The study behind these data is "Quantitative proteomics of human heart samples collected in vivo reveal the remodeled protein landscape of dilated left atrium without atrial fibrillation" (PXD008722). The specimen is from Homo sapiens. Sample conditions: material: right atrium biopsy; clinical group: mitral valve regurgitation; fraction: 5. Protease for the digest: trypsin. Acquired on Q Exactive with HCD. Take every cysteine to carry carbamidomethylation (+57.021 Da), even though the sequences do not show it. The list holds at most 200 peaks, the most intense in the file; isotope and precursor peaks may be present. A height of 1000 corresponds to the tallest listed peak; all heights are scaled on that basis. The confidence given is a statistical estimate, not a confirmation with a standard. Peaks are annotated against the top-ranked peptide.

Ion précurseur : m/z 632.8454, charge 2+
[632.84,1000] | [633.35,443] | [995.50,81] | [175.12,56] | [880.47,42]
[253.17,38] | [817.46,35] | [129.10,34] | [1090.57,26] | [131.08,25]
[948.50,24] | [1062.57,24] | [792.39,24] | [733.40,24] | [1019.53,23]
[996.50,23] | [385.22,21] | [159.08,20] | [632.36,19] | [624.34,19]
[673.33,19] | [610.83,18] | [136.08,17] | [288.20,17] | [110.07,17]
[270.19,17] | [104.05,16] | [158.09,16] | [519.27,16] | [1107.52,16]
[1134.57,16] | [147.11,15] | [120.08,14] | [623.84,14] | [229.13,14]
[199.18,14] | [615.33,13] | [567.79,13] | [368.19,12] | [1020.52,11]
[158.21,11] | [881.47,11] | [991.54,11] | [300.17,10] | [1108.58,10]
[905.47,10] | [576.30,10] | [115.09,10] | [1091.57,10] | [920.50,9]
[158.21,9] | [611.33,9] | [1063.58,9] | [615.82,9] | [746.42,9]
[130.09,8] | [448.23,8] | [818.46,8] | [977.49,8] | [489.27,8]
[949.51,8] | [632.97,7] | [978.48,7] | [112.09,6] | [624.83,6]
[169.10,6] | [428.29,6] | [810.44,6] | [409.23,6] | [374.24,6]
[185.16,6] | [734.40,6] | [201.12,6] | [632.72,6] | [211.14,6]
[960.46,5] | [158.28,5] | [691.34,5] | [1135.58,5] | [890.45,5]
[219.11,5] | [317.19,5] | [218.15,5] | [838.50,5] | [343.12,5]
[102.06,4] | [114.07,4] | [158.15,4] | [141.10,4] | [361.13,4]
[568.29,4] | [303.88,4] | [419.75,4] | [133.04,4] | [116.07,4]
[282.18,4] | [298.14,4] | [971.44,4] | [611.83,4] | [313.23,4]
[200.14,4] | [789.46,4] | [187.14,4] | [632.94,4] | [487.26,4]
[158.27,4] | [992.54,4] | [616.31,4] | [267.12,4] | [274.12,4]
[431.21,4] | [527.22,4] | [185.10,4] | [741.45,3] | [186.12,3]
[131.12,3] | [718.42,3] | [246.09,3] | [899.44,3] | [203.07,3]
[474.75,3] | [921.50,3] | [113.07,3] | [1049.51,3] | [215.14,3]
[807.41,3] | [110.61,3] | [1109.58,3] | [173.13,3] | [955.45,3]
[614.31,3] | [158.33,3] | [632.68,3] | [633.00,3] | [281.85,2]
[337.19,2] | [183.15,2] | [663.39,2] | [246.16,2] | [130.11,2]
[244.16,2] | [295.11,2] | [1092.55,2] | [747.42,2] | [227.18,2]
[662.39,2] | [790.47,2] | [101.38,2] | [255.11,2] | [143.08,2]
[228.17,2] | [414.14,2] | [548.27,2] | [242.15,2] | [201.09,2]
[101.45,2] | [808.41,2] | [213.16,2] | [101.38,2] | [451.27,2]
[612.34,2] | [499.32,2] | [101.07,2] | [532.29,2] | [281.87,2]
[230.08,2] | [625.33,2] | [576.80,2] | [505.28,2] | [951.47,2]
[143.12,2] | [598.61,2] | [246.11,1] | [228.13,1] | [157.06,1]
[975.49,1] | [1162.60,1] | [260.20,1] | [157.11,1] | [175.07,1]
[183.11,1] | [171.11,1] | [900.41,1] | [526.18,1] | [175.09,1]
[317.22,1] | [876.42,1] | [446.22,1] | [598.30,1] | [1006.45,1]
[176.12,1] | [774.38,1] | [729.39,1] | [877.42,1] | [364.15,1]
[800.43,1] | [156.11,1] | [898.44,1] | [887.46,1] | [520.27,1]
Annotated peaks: 632.84 is prec++, 995.50 is y9, 175.12 is y1, 880.47 is y8, 253.17 is b2-NH3, 817.46 is b7, 1090.57 is b10, 948.50 is b8, 1062.57 is a10, 733.40 is y7, 1019.53 is b9, 996.50 is y9 isotope, 385.22 is b3, 624.34 is prec-NH3++, 270.19 is b2, 104.05 is immonium M, 158.09 is y1-NH3, 519.27 is y5, 1134.57 is y10-NH3, 120.08 is immonium F, 623.84 is prec-H2O++, 229.13 is y2-NH3, 615.33 is b5-H2O, 567.79 is y10-NH3++, 368.19 is b3-NH3, 881.47 is y8 isotope, 991.54 is a9, 300.17 is y3-NH3, 576.30 is y10++, 115.09 is internal AA-CO, 1091.57 is b10 isotope, 920.50 is a8, 1063.58 is a10 isotope, 746.42 is b6, 448.23 is y4, 818.46 is b7 isotope, 977.49 is y9-H2O, 949.51 is b8 isotope, 112.09 is immonium R-NH3, 624.83 is prec-NH3++ isotope, 409.23 is b7++, 734.40 is y7 isotope, 1135.58 is y10-NH3 isotope, 317.19 is y3, 568.29 is y10-NH3++ isotope, 789.46 is a7, 187.14 is internal TL-CO, 992.54 is a9 isotope, 616.31 is b5-NH3, 274.12 is internal AMA, 431.21 is y4-NH3, 718.42 is a6, 474.75 is b8++, 921.50 is a8 isotope, 215.14 is internal TL, 246.16 is y2, 747.42 is b6 isotope, 143.08 is internal AA, 532.29 is b4, 625.33 is prec-NH3++ 2nd isotope, 576.80 is y10++ isotope, 157.11 is y1-H2O, 176.12 is y1 isotope, 729.39 is b6-NH3, 364.15 is internal DFT, 800.43 is b7-NH3, 520.27 is y5 isotope
Assignment: LRDFTLAMAAR [99%]
Monoisotopic mass: 1263.6758 Da | Precursor mass error: +0.4 ppm | Bonds covered: 9 of 10 | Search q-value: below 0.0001 | Organism: Homo sapiens | Measured neutral mass: 1263.676 Da | Residues the ladder does not order: T5-L6